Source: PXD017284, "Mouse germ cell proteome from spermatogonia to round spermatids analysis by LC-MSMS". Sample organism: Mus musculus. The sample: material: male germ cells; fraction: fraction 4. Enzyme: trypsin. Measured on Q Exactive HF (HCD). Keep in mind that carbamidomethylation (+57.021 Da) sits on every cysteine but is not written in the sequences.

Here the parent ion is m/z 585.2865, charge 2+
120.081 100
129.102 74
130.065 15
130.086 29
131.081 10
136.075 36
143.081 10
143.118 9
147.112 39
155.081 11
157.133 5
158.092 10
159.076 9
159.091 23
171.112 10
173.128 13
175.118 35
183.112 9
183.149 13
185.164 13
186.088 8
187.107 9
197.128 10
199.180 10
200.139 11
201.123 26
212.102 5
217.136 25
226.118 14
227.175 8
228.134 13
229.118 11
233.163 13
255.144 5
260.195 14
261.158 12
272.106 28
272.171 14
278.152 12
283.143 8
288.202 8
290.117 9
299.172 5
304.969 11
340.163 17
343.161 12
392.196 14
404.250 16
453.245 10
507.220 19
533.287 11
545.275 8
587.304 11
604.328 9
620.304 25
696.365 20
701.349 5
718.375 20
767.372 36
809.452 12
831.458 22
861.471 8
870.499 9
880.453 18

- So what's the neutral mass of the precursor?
  1168.558 Da, obtained as 2 × (m/z − 1.00728).

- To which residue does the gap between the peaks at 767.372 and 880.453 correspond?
  gap=113.081; residue=leucine or isoleucine (L/I); residue mass=113.084

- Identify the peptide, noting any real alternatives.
  ASMLFLDNMK
P(correct): 99%

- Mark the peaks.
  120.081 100 immonium F
129.102 74 y1-H2O
130.065 15 n/a
130.086 29 y1-NH3
131.081 10 a2
136.075 36 n/a
143.081 10 n/a
143.118 9 n/a
147.112 39 y1
155.081 11 n/a
157.133 5 n/a
158.092 10 n/a
159.076 9 b2
159.091 23 n/a
171.112 10 n/a
173.128 13 n/a
175.118 35 n/a
183.112 9 n/a
183.149 13 n/a
185.164 13 n/a
186.088 8 n/a
187.107 9 n/a
197.128 10 n/a
199.180 10 n/a
200.139 11 n/a
201.123 26 n/a
212.102 5 n/a
217.136 25 n/a
226.118 14 n/a
227.175 8 n/a
228.134 13 n/a
229.118 11 n/a
233.163 13 n/a
255.144 5 n/a
260.195 14 n/a
261.158 12 n/a
272.106 28 b3-H2O
272.171 14 n/a
278.152 12 y2
283.143 8 n/a
288.202 8 n/a
290.117 9 b3
299.172 5 n/a
304.969 11 n/a
340.163 17 n/a
343.161 12 int LDN
392.196 14 y3
404.250 16 n/a
453.245 10 n/a
507.220 19 y4
533.287 11 n/a
545.275 8 n/a
587.304 11 n/a
604.328 9 n/a
620.304 25 y5
696.365 20 n/a
701.349 5 n/a
718.375 20 n/a
767.372 36 y6
809.452 12 n/a
831.458 22 n/a
861.471 8 n/a
870.499 9 n/a
880.453 18 y7
Likely also present: DLKPQNLLINAEGSIK, 3+, precursor 585.00. Ions: b2 at 229.12, y2 at 260.20, y4 at 404.25, y5 at 533.29, y6 at 604.33, b6 at 696.37, y7 at 718.38, b7 at 809.45, y8 at 831.46